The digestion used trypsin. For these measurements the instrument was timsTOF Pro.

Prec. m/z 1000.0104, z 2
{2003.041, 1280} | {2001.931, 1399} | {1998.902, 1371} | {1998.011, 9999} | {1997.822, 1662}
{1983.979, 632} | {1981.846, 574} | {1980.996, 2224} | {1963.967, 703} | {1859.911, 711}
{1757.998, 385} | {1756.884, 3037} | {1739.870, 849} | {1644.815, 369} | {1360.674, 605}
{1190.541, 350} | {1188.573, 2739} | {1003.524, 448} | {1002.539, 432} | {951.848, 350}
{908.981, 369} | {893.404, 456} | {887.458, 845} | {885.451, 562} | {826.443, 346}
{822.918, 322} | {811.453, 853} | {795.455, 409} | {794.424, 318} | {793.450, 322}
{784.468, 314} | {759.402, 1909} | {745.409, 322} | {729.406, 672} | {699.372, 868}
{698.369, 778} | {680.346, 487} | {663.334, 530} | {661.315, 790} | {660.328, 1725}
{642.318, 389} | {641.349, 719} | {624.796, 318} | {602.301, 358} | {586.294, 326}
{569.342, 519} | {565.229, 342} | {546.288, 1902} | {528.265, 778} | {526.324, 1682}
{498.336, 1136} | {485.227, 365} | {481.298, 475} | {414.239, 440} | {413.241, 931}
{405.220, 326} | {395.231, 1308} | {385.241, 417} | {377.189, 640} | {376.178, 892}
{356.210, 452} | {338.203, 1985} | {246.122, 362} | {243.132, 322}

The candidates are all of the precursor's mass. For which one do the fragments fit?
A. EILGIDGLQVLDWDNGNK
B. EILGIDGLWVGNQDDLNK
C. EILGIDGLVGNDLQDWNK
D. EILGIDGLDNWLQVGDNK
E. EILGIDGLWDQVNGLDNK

E = EILGIDGLWDQVNGLDNK.

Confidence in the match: secure
Explained peaks: {"243.132": "b2", "338.203": "b3-H2O", "376.178": "y3", "385.241": "a4", "395.231": "b4-H2O", "413.241": "b4", "526.324": "b5", "546.288": "y5", "641.349": "b6", "642.318": "y6-H2O", "660.328": "y6", "698.369": "b7", "759.402": "y7", "793.450": "b8-H2O", "811.453": "b8", "887.458": "y8", "1188.573": "y10", "1739.870": "y16-NH3", "1756.884": "y16"}